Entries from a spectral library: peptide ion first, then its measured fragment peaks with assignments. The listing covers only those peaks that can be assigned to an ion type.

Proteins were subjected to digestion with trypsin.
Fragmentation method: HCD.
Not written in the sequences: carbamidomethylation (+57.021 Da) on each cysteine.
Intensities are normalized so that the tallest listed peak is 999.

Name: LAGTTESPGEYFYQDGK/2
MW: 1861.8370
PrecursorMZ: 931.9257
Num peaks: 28
101.071 69 imm(Q)
120.081 87 imm(F)
147.112 102 y1
157.134 147 a2
185.129 189 b2
186.123 87 y2-H2O
204.134 125 y2
224.102 74 int(SPG-H2O)
242.114 72 int(SPG)
242.150 106 b3
319.160 137 y3
325.186 81 b4-H2O
343.197 67 b4
371.156 84 int(ESPG)
426.232 79 b5-H2O
430.196 86 y4-NH3
447.219 133 y4
555.280 69 b6-H2O
610.282 278 y5
642.305 90 b7-H2O
757.344 181 y6
920.407 160 y7
1106.478 118 y9
1203.526 999 y10
1273.547 134 y11-NH3
1290.559 375 y11
1419.596 139 y12
1520.666 106 y13
P(correct): 0.99

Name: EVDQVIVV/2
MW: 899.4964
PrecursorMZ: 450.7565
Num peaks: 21
101.072 102 imm(Q)
118.087 999 y1
185.165 174 int(VI-CO)
201.124 283 a2
211.109 116 b2-H2O
213.160 154 int(VI)
217.155 851 y2
228.135 107 int(QV)
229.118 205 b2
244.093 859 int(DQ)
326.135 342 b3-H2O
343.161 874 int(VDQ)
442.232 124 int(VDQV)
454.194 720 b4-H2O
456.248 121 int(DQVI)
472.204 749 b4
543.279 217 a5
553.261 542 b5-H2O
571.273 698 b5
666.346 64 b6-H2O
684.355 106 b6
P(correct): 0.99

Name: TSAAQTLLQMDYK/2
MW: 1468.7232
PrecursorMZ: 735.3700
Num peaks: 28
101.072 262 imm(Q)
129.102 569 y1-H2O
130.087 170 y1-NH3
136.076 999 imm(Y)
147.113 440 y1
161.092 180 a2
171.077 253 b2-H2O
189.088 200 b2
197.129 157 int(TL-H2O)
200.103 208 int(AQ)
215.140 136 int(TL)
242.113 485 b3-H2O
242.152 124 int(LQ)
251.102 161 int(DY-CO)
260.126 279 b3
279.098 192 int(DY)
301.154 115 int(AQT)
310.176 543 y2
331.163 199 b4
556.247 225 y4
684.308 173 y5
726.361 197 precursor-H2O++
797.391 392 y6
910.474 372 y7
1011.519 598 y8
1122.553 232 y9-NH3
1139.577 160 y9
1210.627 133 y10
P(correct): 0.99

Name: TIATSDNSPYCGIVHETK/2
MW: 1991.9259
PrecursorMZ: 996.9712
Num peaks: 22
147.112 107 y1
173.094 99 int(AT)
187.144 999 a2
215.139 566 b2
248.159 162 y2
267.108 137 int(HE)
286.176 270 b3
359.190 116 y3-H2O
377.206 182 y3
387.224 105 b4
514.264 411 y4
602.294 164 y10++
613.331 258 y5
783.437 148 y7
889.892 192 y16++
943.463 202 y8
988.465 148 precursor-NH3++
1185.549 146 y10-H2O
1203.575 765 y10
1290.613 196 y11
1404.648 199 y12
1606.741 208 y14
P(correct): 0.99